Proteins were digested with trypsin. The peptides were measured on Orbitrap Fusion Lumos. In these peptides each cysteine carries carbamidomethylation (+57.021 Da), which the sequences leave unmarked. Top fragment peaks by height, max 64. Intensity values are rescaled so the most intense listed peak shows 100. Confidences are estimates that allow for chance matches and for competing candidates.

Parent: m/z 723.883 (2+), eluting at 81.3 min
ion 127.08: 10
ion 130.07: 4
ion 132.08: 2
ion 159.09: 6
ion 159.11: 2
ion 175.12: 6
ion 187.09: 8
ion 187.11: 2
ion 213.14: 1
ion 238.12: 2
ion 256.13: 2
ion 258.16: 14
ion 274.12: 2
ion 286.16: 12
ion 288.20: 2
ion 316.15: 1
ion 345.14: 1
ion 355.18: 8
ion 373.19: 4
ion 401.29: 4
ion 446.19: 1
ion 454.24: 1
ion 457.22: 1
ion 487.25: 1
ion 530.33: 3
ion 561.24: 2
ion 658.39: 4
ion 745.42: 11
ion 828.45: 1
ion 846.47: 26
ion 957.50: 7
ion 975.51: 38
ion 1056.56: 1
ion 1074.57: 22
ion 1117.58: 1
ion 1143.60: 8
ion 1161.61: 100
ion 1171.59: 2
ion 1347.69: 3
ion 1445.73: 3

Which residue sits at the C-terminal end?
It is arginine (R).

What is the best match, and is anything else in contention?
  VWSVQ[Deamidated]TSQELLR | 0.99

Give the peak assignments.
1161.61	y10
975.51	y8
846.47	y7
1074.57	y9
258.16	a2
286.16	b2
745.42	y6
1143.60	y10-H2O
355.18	b3-H2O
957.50	y8-H2O
159.09	W immonium
175.12	y1
373.19	b3
401.29	y3
658.39	y5
1347.69	y11
530.33	y4
159.11	int(SV-CO)
274.12	int(WS)
288.20	y2
187.11	int(SV)
316.15	int(SVQ[Deamidated])
1056.56	y9-H2O
454.24	b4-H2O
345.14	int(SQE)
828.45	y7-H2O
446.19	int(Q[Deamidated]TSQ)

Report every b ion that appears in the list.
b2 and b3.

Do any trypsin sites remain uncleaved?
No, none.

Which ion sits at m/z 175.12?
Ion: y1. m/z: 175.12. Corresponds to the last residue (R), charge 1+.